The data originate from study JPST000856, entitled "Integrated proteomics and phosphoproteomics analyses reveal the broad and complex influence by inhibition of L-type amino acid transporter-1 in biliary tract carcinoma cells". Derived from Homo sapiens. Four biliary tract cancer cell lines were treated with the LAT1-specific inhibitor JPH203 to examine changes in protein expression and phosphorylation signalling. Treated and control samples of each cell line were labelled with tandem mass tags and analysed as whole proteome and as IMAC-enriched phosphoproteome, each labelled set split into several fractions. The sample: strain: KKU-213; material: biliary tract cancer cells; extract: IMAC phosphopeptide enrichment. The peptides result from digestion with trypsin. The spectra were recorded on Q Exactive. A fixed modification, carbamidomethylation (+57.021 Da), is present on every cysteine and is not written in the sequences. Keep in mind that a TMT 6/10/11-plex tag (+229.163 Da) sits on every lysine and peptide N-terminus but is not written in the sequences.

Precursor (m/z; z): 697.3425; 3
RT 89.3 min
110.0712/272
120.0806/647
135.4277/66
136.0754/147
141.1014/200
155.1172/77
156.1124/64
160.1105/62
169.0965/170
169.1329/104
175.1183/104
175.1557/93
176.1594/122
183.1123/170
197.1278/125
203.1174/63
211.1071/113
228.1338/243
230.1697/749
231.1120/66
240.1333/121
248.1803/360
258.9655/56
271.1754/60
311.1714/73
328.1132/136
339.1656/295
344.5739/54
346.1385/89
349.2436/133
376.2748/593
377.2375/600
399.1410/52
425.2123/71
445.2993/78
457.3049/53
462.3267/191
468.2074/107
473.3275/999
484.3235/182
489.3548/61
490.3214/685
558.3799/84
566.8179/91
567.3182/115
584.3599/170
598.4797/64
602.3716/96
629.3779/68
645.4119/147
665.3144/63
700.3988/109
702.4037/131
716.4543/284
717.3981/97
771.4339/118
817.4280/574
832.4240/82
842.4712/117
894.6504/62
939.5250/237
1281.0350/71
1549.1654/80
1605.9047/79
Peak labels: 376.2748: y1 +K, 473.3275: y2 +P, 602.3716: y3 +E, 717.3981: y4 +D, 832.4240: y5 +D, 377.2375: b1 +F, 490.3214: b2 +I, 702.4037: b4 +PD, 817.4280: b5 +D, 584.3599: y3-H2O, 349.2436: a1, 462.3267: a2, 328.1132: internal PDD, 120.0806: imm F, 230.1697: tag ion
Sequence: FIPDDIT[Phospho]FDDEPK
Conf.: firm
Alternatives: none in contention
Chemical formula: C87[13C]8H143N16[15N]2O32P | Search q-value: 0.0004 | Protein match: ESF1 homolog (ESF1, Q9H501) | Neutral mass: 2089.006 Da | Residues whose order the peaks leave open: P3-D4, I6-F8